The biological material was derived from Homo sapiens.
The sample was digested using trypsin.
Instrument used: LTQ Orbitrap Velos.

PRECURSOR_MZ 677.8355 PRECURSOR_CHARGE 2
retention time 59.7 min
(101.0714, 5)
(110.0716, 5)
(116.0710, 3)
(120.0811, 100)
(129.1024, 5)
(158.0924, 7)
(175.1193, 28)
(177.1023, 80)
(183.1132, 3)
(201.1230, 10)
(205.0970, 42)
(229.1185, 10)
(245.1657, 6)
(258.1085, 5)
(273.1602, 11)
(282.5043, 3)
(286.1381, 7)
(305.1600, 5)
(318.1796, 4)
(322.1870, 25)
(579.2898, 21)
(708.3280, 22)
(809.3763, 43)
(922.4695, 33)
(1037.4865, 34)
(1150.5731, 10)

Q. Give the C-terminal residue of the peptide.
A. Arginine [R].

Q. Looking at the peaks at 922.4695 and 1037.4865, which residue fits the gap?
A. The peaks are 115.0170 apart, matching aspartate (D) with residue mass 115.0269.

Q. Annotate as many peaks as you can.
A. 101.07 [imm. Q]; 120.08 [imm. F]; 158.09 [y1-NH3]; 175.12 [y1]; 177.10 [a2]; 201.12 [int. LD-CO]; 205.10 [b2]; 229.12 [int. LD]; 258.11 [int. EQ]; 305.16 [y2-NH3]; 318.18 [b3]; 322.19 [y2]; 579.29 [y4]; 708.33 [y5]; 809.38 [y6]; 922.47 [y7]; 1037.49 [y8]; 1150.57 [y9]

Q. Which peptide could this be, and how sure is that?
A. GFLDLTEQEFR 99%

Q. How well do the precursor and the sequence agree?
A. m/z calculated: 677.8355. Resulting error: 0.0 ppm.

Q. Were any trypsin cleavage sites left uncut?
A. Missed cleavages: none.

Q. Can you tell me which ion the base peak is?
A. m/z 120.0811 is assigned as imm. F, that is, the immonium ion of phenylalanine.